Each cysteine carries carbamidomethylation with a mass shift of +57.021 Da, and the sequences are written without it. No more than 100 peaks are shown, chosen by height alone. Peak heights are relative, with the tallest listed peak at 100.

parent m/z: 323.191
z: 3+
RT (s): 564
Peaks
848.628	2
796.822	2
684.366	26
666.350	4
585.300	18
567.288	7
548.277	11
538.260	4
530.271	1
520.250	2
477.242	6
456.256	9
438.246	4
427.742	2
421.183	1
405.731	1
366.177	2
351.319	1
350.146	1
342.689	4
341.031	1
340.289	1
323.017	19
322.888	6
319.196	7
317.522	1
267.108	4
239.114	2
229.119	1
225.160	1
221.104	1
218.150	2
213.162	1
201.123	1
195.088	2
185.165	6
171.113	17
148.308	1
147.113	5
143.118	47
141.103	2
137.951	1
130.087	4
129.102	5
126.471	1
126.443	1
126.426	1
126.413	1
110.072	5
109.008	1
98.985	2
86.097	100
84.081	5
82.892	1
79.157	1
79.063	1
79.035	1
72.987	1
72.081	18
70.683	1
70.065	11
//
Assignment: LGLVEHTAK 99%
Chemical formula: C43H74N12O13
Monoisotopic mass: 966.5498 Da
Intensity explained: 77%
Backbone bonds with an ion: 8 of 8
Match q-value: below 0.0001
Protein: 4-aminobutyrate aminotransferase (SMACR_01953, A0A8S8ZN27)
Taxon: Sordaria macrospora
Observed mass: 966.551 Da
Order not shown by the fragments: none
Peak assignments: 86.097 imm L/I, 143.118 a2, 684.366 y6, 72.081 imm V, 585.300 y5, 171.113 b2, 456.256 y4, 567.288 y5-H2O, 319.196 y3, 185.165 int. LV-CO, 147.113 y1, 84.081 imm K-NH3, 110.072 imm H, 129.102 y1-H2O, 666.350 y6-H2O, 342.689 y6 2+, 438.246 y4-H2O, 267.108 int. EH, 130.087 y1-NH3, 366.177 int. VEH, 239.114 int. HT, 218.150 y2, 427.742 y8 2+, 229.119 int. VE, 221.104 int. HT-H2O, 213.162 int. LV, 201.123 y2-NH3

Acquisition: Sampled organism(s): Sordaria macrospora. The sample: strain: R19027 (wild type); genotype: wild type; genome: PRJNA391581; material: mycelium; time: 7 days; medium: BMM liquid medium; method: trypsin digestion, pH 8. The protease here was trypsin.